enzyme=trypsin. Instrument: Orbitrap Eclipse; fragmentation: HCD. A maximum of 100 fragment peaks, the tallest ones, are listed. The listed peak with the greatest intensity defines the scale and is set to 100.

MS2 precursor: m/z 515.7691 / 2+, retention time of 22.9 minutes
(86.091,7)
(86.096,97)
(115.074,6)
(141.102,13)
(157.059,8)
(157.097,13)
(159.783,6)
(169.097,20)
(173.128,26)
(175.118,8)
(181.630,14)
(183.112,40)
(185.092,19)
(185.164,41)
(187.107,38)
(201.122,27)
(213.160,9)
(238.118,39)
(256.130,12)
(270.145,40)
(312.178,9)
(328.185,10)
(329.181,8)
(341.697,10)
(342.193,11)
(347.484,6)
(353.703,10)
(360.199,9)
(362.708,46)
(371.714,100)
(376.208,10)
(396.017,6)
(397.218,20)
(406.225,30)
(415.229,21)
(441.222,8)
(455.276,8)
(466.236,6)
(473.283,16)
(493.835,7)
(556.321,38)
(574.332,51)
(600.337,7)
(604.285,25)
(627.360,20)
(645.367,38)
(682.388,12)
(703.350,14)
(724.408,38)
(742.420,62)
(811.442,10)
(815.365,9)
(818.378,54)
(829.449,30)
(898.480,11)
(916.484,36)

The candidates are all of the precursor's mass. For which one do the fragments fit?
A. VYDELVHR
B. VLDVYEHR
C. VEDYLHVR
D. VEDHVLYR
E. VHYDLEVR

B, namely VLDVYEHR.

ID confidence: confident, 99%
Peak labels: 86.10: imm. L/I; 175.12: y1; 185.16: a2; 213.16: b2; 312.18: y2; 328.19: b3; 441.22: y3; 466.24: y7 2+; 604.29: y4; 703.35: y5; 818.38: y6